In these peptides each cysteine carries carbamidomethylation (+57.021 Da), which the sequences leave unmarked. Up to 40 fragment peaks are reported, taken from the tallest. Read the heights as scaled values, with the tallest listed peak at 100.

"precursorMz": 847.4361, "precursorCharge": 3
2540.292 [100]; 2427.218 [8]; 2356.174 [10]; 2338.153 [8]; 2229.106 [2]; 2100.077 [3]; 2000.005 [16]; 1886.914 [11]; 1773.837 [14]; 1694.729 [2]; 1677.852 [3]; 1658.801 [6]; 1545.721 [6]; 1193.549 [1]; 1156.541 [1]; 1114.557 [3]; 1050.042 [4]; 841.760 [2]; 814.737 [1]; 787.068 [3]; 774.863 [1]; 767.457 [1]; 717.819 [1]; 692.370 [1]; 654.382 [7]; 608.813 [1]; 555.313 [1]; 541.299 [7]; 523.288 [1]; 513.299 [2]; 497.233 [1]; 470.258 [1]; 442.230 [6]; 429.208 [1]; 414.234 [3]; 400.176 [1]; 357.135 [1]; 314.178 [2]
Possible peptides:
1. LAQEVLLDISNEEKEHAGEFLR, probability 90%
Matched intensity: 89%
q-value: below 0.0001
From protein: Rubrerythrin diiron-binding domain-containing protein (Amuc_2055, B2UP94)
Protein's organism: Akkermansia muciniphila
Order not fixed by the main ion series: S10-H16, A17-R22
Fragment annotation:
| m/z | ion |
|---|---|
| 692.370 | y6 |
| 1545.721 | y13 |
| 1658.801 | y14 |
| 1773.837 | y15 |
| 1886.914 | y16 |
| 2000.005 | y17 |
| 1050.042 | y18(2+) |
| 1114.557 | y19(2+) |
| 2356.174 | y20 |
| 2427.218 | y21 |
| 442.230 | b4 |
| 541.299 | b5 |
| 654.382 | b6 |
| 767.457 | b7 |
| 2338.153 | y20-18 |
| 523.288 | b5-18 |
| 414.234 | a4 |
| 513.299 | a5 |
| 841.760 | precursor-17(3+) |
| 2540.292 | precursor |
| 470.258 | int(QEVL) |

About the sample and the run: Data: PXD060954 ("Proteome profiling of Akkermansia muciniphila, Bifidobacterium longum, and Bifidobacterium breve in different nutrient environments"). This one is from Akkermansia muciniphila ATCC BAA-835. Proteolysis was carried out with trypsin. MS instrument: timsTOF Pro.